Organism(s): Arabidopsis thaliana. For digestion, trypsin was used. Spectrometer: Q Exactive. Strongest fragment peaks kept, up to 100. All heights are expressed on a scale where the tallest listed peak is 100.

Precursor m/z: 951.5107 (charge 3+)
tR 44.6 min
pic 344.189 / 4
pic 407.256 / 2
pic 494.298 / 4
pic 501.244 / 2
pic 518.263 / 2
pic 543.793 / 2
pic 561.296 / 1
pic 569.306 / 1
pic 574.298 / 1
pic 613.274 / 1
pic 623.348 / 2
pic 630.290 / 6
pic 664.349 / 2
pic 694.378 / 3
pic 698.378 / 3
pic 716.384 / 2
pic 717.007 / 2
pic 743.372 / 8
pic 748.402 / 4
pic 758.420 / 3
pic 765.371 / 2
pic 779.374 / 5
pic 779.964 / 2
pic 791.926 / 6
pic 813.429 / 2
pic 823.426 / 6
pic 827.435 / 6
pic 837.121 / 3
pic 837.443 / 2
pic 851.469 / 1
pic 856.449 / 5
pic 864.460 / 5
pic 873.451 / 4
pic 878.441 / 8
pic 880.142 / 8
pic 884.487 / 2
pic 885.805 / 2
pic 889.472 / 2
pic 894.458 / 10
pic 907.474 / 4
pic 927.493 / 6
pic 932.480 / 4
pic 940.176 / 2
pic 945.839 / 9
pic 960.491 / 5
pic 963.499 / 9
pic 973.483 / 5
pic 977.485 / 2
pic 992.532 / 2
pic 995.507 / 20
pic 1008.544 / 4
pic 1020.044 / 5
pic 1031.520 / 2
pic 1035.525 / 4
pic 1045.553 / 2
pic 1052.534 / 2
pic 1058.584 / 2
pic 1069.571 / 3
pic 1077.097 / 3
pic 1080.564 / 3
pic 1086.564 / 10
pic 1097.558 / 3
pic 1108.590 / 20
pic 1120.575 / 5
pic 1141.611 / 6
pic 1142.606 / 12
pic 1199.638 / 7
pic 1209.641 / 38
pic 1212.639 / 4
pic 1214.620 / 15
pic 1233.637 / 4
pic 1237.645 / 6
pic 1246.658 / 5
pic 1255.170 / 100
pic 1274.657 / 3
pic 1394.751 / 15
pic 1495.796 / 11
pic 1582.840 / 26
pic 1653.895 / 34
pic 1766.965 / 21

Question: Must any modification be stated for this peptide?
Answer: Yes, it bears carbamidomethylation on K14.

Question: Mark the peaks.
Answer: 494.298 [y4+] | 623.348 [y5+ +E] | 694.378 [y6+ +A] | 823.426 [y7+ +E] | 894.458 [y8+ +A] | 995.507 [y9+ +T] | 1108.590 [y10+ +L] | 1209.641 [y11+ +T] | 1394.751 [y12+ +K(cam)] | 1495.796 [y13+ +T] | 748.402 [y13++] | 1582.840 [y14+ +S] | 791.926 [y14++] | 1653.895 [y15+ +A] | 827.435 [y15++] | 1766.965 [y16+ +I] | 1142.606 [y20++] | 1255.170 [y22++ +PQ] | 344.189 [b3+ +TNK] | 569.306 [b5+ +PQ] | 716.384 [b6+ +F] | 973.483 [b8+ +QE] | 1086.564 [b9+ +I] | 543.793 [b9++] | 1199.638 [b10+ +I] | 977.485 [y9-H2O+] | 1246.658 [y22-NH3++] | 813.429 [b14-H2O++] | 864.460 [b15-NH3++] | 1214.620 [b22-H2O++] | 945.839 [parent-NH3+++] | 501.244 [internal PQFQ] | 518.263 [internal FQEI] | 630.290 [internal PQFQE] | 743.372 [internal PQFQEI]

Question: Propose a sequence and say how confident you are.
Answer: TNKPQFQEIIASTK(cam)TLTAEAESFLK (0.90)